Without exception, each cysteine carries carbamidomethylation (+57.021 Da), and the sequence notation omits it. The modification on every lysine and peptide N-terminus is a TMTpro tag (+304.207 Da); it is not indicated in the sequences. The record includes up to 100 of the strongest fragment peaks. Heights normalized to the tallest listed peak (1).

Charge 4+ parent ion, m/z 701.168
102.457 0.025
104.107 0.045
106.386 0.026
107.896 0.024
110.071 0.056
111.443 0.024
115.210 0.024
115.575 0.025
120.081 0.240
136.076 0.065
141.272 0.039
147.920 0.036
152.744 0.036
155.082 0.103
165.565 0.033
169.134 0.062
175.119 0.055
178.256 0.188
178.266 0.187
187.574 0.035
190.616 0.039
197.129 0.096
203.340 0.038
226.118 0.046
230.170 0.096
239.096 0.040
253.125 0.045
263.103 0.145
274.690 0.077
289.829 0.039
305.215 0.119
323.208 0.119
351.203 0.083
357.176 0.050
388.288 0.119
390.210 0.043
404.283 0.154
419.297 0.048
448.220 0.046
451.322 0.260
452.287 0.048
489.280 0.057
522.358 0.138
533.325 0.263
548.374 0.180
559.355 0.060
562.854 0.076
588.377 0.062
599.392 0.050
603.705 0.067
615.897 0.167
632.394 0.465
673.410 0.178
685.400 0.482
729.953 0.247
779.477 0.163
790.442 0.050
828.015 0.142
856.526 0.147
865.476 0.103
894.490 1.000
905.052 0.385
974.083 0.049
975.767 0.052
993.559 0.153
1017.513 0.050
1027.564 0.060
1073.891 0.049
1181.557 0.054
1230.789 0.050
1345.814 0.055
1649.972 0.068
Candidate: VEVFDVPGPVLDLKPVVTNR
Estimated confidence: 99%
Chemical formula: C117[13C]14H215N27[15N]4O35
Theoretical neutral mass: 2800.6348 Da
Intensity explained: 61%
Backbone bonds with an ion: 15 of 19
Observed mass: 2800.643 Da
Fragment assignments: 175.119 is y1, 390.210 is y3, 489.280 is y4, 685.400 is y6, 559.355 is y7++, 1230.789 is y8, 615.897 is y8++, 1345.814 is y9, 673.410 is y9++, 729.953 is y10++, 828.015 is y12++, 856.526 is y13++, 905.052 is y14++, 603.705 is y14+++, 404.283 is b1, 533.325 is b2, 632.394 is b3, 894.490 is b5, 993.559 is b6, 155.082 is PG internal, 169.134 is VP-CO internal, 197.129 is VP internal, 263.103 is FD internal, 351.203 is VPGP internal, 120.081 is imm(F), 305.215 is tag ion

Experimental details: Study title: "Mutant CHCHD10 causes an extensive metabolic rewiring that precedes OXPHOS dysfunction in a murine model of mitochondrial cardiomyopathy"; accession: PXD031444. The material is from Mus musculus. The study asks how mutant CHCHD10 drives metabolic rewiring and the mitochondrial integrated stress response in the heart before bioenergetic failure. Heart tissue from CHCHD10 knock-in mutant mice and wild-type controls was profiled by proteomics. The sample: material: heart. Proteolysis: trypsin. These are HCD spectra acquired on Orbitrap Fusion Lumos.